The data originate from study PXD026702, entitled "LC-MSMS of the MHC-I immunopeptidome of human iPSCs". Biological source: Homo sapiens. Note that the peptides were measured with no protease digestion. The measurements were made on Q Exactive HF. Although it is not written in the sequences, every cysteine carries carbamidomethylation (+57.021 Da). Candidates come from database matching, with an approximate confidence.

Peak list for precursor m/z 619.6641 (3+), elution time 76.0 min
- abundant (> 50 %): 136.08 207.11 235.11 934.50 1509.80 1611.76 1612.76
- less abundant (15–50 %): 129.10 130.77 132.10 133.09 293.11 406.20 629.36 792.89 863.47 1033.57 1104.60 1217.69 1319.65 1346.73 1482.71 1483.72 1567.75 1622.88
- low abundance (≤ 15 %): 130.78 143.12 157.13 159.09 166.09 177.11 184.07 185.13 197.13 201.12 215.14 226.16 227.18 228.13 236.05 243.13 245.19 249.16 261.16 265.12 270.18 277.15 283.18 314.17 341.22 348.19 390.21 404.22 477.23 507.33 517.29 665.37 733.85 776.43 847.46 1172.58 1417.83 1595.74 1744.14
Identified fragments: 404.22 = y3; 629.36 = y5; 776.43 = y6; 863.47 = y7; 934.50 = y8; 1033.57 = y9; 517.29 = y9++; 1104.60 = y10; 1217.69 = y11; 1346.73 = y12; 1509.80 = y13; 1622.88 = y14; 847.46 = y15++; 235.11 = b2; 348.19 = b3; 207.11 = a2; 157.13 = internal AI-CO; 185.13 = internal AI; 215.14 = internal EL-CO; 226.16 = internal PK; 243.13 = internal EL; 249.16 = internal IY-CO; 265.12 = internal YE-CO; 277.15 = internal IY; 293.11 = internal YE; 314.17 = internal ELA; 406.20 = internal IYE; 477.23 = internal AIYE; 136.08 = imm. Y
Proposed sequence: YAIYELAVASFPKKQE
Confidence: confident
Molecular formula: C88H133N19O25
Theoretical neutral mass: 1855.9720 Da
Mass error: -0.8 ppm
Intensity explained: 58%
Cleavages seen: 12 of 15
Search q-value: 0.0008
Protein's organism: Homo sapiens
Observed mass: 1855.970 Da
Residues the ladder does not order: P12-K13, K14-E16